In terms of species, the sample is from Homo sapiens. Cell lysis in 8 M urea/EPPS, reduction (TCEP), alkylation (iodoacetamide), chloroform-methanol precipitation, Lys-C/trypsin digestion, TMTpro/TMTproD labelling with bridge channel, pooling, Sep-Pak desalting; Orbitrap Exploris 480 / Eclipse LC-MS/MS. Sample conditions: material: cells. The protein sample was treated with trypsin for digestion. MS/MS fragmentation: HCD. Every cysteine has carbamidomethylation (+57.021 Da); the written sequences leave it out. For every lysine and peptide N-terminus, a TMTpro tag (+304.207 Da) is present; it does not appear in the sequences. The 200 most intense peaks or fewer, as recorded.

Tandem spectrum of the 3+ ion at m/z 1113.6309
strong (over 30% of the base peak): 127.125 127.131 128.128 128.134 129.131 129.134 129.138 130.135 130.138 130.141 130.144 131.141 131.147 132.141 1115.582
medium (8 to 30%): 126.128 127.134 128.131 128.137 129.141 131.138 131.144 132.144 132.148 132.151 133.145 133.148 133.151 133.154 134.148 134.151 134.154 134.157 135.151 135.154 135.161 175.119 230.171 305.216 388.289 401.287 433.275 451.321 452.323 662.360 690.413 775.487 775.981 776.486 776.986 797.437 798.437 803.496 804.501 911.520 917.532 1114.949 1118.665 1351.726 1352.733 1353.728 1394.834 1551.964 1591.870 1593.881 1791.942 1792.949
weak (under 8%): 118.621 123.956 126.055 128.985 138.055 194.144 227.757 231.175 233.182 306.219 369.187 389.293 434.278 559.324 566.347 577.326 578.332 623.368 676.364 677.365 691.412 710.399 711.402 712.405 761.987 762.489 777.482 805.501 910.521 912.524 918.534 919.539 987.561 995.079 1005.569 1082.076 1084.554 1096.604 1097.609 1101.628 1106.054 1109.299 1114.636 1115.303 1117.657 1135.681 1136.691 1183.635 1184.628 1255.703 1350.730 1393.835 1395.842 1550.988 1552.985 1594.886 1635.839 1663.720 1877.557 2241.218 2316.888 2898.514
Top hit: QGSLINSLKPSGPTPASGQLSSGDK
Confidence: 0.99
Molecular formula: C126[13C]21H247N33[15N]6O47
Monoisotopic mass: 3337.8663 Da
Matched intensity: 68%
Bonds covered: 14 of 24
Source protein: Nuclear pore complex protein Nup214 (NUP214, P35658)
Residues: 1165-1189
Organism: Homo sapiens
Labelled peaks:
* 126.13 = reporter
* 127.13 = reporter
* 127.13 = reporter
* 127.13 = reporter
* 128.13 = reporter
* 128.13 = reporter
* 128.13 = reporter
* 128.14 = reporter
* 129.13 = reporter
* 129.13 = reporter
* 129.14 = reporter
* 129.14 = reporter
* 130.14 = reporter
* 130.14 = reporter
* 130.14 = reporter
* 130.14 = reporter
* 131.14 = reporter
* 131.14 = reporter
* 131.14 = reporter
* 131.15 = reporter
* 132.14 = reporter
* 132.14 = reporter
* 132.15 = reporter
* 132.15 = reporter
* 133.15 = reporter
* 133.15 = reporter
* 133.15 = reporter
* 133.15 = reporter
* 134.15 = reporter
* 134.15 = reporter
* 134.15 = reporter
* 134.16 = reporter
* 135.15 = reporter
* 135.15 = reporter
* 135.16 = reporter
* 305.22 = whole tag
* 306.22 = whole tag iso1
* 433.28 = b1
* 434.28 = b1 iso1
* 451.32 = y1
* 452.32 = y1 iso1
* 559.32 = b3-H2O
* 566.35 = y2
* 577.33 = b3
* 578.33 = b3 iso1
* 623.37 = y3
* 690.41 = b4
* 710.40 = y4
* 775.49 = b9²⁺
* 797.44 = y5
* 803.50 = b5
* 804.50 = b5 iso1
* 805.50 = b5 iso2
* 910.52 = y6
* 917.53 = b6
* 918.53 = b6 iso1
* 919.54 = b6 iso2
* 987.56 = b7-NH3
* 995.08 = b14²⁺
* 1117.66 = b8
* 1118.67 = b8 iso1
* 1350.73 = y11